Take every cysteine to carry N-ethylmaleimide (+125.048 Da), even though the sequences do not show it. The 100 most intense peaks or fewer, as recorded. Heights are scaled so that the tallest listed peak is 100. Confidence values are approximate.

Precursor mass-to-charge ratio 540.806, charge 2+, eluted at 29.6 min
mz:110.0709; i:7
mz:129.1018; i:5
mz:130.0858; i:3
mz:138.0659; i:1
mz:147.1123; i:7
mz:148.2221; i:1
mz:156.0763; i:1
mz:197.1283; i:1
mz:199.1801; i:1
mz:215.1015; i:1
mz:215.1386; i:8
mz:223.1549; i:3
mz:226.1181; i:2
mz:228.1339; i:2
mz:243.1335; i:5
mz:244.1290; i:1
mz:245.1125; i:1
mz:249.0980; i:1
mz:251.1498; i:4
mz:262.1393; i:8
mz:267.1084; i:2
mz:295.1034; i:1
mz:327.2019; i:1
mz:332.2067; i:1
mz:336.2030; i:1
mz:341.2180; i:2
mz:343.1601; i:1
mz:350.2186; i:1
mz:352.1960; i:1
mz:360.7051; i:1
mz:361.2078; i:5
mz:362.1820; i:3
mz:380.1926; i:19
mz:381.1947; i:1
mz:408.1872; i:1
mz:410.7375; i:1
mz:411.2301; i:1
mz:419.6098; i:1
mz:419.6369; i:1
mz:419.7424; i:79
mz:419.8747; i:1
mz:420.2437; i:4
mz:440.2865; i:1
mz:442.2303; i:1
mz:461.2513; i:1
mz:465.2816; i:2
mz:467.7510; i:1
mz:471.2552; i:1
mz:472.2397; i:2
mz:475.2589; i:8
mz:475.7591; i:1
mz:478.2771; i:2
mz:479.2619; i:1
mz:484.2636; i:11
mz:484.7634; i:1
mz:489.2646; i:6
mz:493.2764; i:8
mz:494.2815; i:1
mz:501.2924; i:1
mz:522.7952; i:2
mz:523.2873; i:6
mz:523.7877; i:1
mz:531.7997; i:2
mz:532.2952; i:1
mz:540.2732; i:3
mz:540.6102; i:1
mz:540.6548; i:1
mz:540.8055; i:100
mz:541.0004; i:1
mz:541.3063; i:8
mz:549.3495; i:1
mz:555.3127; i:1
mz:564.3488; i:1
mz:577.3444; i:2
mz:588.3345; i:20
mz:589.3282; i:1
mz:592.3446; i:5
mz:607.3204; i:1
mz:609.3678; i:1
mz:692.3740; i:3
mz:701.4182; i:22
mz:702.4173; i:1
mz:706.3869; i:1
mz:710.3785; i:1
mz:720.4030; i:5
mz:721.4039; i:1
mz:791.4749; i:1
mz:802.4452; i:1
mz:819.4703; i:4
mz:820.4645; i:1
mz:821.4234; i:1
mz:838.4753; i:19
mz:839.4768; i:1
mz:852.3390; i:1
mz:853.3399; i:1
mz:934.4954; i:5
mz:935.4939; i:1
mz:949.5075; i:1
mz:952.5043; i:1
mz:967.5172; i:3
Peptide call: LEHIVQVDK - confident
Calculated mass: 1079.5975 Da
Share of listed intensity explained: 90%
Bond coverage: 8 of 8
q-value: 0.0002
Observed mass: 1079.597 Da
Stretches of unproven order: none
Marked peaks:
m/z 147.11: y1
m/z 262.14: y2
m/z 361.21: y3
m/z 489.26: y4
m/z 588.33: y5
m/z 701.42: y6
m/z 838.48: y7
m/z 419.74: y7++
m/z 967.52: y8
m/z 484.26: y8++
m/z 243.13: b2
m/z 380.19: b3
m/z 493.28: b4
m/z 592.34: b5
m/z 720.40: b6
m/z 360.71: b6++
m/z 819.47: b7
m/z 934.50: b8
m/z 467.75: b8++
m/z 129.10: y1-H2O
m/z 130.09: y1-NH3
m/z 244.13: y2-H2O
m/z 245.11: y2-NH3
m/z 471.26: y4-H2O
m/z 472.24: y4-NH3
m/z 410.74: y7-H2O++
m/z 411.23: y7-NH3++
m/z 949.51: y8-H2O
m/z 362.18: b3-H2O
m/z 802.45: b7-NH3
m/z 215.14: a2
m/z 352.20: a3
m/z 465.28: a4
m/z 564.35: a5
m/z 791.47: a7
m/z 531.80: precursor-H2O++
m/z 540.81: precursor++
m/z 215.10: int. VD
m/z 223.15: int. HI-CO
m/z 228.13: int. VQ
m/z 249.10: int. EH-H2O
m/z 251.15: int. HI
m/z 267.11: int. EH
m/z 327.20: int. VQV
m/z 341.22: int. IVQ
m/z 343.16: int. QVD
m/z 350.22: int. HIV
m/z 440.29: int. IVQV
m/z 442.23: int. VQVD
m/z 478.28: int. HIVQ
m/z 479.26: int. EHIV
m/z 110.07: immonium H
m/z 381.19: b3 13C
m/z 420.24: y7++ 13C
m/z 484.76: y8++ 13C
m/z 494.28: b4 13C
m/z 541.31: precursor++ 13C
m/z 702.42: y6 13C
m/z 721.40: b6 13C
m/z 839.48: y7 13C
m/z 935.49: b8 13C

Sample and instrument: Species in the dataset: Yarrowia lipolytica and Rhodotorula toruloides. Experimental condition: strain: IFO0880; material: cells; method: label-free data-dependent acquisition, Orbitrap Fusion Lumos. Digestion enzyme: trypsin. Fragmentation type: HCD.